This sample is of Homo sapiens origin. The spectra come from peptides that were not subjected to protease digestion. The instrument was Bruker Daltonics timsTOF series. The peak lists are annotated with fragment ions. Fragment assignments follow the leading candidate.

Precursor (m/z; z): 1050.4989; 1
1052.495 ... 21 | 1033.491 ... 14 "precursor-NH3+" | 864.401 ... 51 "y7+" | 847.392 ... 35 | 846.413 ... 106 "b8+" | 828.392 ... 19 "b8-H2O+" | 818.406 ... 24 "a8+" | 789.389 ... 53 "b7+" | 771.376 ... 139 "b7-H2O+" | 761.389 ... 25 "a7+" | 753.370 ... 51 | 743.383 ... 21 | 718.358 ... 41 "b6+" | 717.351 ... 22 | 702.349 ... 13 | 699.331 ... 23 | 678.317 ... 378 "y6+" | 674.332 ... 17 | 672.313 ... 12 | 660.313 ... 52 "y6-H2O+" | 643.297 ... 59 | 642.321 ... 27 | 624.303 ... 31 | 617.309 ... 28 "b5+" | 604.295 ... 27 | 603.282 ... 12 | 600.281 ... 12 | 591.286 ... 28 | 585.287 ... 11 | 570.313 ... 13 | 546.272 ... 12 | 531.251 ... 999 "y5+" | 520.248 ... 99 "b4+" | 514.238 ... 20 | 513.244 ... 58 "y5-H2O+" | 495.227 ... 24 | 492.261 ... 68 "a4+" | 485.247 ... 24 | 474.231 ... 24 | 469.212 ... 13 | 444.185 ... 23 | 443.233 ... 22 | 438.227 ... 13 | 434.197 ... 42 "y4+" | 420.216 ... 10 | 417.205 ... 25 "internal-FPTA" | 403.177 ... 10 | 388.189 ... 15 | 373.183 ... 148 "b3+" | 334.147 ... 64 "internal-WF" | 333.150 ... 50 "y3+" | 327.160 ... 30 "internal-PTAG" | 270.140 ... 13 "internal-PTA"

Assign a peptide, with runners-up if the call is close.
SVWFPTAGW - 99%

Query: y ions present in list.
y3, y4, y5, y6 and y7.

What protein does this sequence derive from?
Caspase recruitment domain-containing protein 8 (CARD8, Q9Y2G2), residues 181 to 189.

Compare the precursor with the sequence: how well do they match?
We calculate m/z 1050.5043, so the error is -5.2 ppm.